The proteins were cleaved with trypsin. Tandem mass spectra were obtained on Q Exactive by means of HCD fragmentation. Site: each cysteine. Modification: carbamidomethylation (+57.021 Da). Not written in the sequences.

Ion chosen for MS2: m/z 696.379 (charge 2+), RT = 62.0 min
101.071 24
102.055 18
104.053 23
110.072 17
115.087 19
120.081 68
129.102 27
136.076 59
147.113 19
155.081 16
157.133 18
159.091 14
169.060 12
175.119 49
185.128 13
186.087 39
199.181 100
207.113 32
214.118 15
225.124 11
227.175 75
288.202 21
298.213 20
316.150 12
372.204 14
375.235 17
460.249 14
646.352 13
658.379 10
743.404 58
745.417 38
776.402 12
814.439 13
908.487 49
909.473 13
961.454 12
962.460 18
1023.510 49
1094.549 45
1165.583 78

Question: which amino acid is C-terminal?
R (arginine).

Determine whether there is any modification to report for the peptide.
The answer is no.

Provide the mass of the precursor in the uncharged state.
It comes to 1390.743 Da, via (m/z − 1.00728) × 2.

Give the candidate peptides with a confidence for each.
LLAADYSQIELR
Probability: 99%

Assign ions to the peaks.
immonium Q (101.071), immonium E (102.055), immonium Y (136.076), internal LA-CO (157.133), y1 (175.119), internal LA (185.128), a2 (199.181), b2 (227.175), y2 (288.202), b3 (298.213), y5 (658.379), y6 (745.417), y7 (908.487), y8 (1023.510), y9 (1094.549), y10 (1165.583)

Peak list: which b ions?
b2 and b3.

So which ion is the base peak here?
The peak at m/z 199.181 is assigned to a2, which represents the first 2 residues (LL), charge 1+, minus CO.